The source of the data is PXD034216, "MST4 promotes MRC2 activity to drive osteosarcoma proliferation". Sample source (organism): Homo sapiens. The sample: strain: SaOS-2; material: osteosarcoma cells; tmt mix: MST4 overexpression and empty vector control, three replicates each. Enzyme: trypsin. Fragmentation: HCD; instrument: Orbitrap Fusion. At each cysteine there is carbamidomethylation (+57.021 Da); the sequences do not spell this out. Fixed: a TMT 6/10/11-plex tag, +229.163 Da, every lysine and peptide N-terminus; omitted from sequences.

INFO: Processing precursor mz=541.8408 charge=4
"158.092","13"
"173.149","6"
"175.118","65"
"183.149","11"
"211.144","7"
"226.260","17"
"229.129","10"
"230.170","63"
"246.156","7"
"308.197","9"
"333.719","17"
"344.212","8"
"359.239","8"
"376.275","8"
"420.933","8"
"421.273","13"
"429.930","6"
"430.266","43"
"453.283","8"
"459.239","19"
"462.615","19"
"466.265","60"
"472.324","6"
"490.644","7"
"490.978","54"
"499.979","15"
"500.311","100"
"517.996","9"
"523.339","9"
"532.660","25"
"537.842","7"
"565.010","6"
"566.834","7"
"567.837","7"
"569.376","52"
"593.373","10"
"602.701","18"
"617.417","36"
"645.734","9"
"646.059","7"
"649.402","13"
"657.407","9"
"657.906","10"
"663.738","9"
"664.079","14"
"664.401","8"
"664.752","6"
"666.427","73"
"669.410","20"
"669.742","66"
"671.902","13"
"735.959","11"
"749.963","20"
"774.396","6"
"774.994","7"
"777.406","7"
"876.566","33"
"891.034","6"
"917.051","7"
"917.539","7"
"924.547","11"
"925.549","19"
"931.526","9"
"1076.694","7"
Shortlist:
1. NDKDKPLPPLLAR, almost certain
Theoretical neutral mass: 2163.3348 Da
Error: -0.3 ppm
Backbone bonds with an ion: 11 of 12
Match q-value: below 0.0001
Neutral mass: 2163.334 Da
Stretches of unproven order: K3-D4
Annotated peaks:
"158.092","13" <y(1)-17>
"173.149","6" <unknown>
"175.118","65" <y(1)>
"183.149","11" <internal-PL-28>
"211.144","7" <internal-PL>
"226.260","17" <unknown>
"229.129","10" <y(2)-17>
"230.170","63" <tag ion>
"246.156","7" <y(2)>
"308.197","9" <internal-PLP>
"333.719","17" <y(6)^2>
"344.212","8" <b(1)>
"359.239","8" <y(3)>
"376.275","8" <unknown>
"420.933","8" <unknown>
"421.273","13" <unknown>
"429.930","6" <unknown>
"430.266","43" <b(5)^3>
"453.283","8" <unknown>
"459.239","19" <b(2)>
"462.615","19" <b(6)^3>
"466.265","60" <b(4)^2>
"472.324","6" <y(4)>
"490.644","7" <unknown>
"490.978","54" <unknown>
"499.979","15" <unknown>
"500.311","100" <b(7)^3>
"517.996","9" <unknown>
"523.339","9" <unknown>
"532.660","25" <b(8)^3>
"537.842","7" <unknown>
"565.010","6" <b(9)^3>
"566.834","7" <unknown>
"567.837","7" <unknown>
"569.376","52" <y(5)>
"593.373","10" <unknown>
"602.701","18" <b(10)^3>
"617.417","36" <y(9)^2>
"645.734","9" <unknown>
"646.059","7" <unknown>
"649.402","13" <y(6)-17>
"657.407","9" <unknown>
"657.906","10" <unknown>
"663.738","9" <unknown>
"664.079","14" <b(12)^3>
"664.401","8" <unknown>
"664.752","6" <unknown>
"666.427","73" <y(6)>
"669.410","20" <unknown>
"669.742","66" <unknown>
"671.902","13" <unknown>
"735.959","11" <unknown>
"749.963","20" <b(7)^2>
"774.396","6" <unknown>
"774.994","7" <unknown>
"777.406","7" <unknown>
"876.566","33" <y(8)>
"891.034","6" <unknown>
"917.051","7" <unknown>
"917.539","7" <unknown>
"924.547","11" <unknown>
"925.549","19" <unknown>
"931.526","9" <b(4)>
"1076.694","7" <unknown>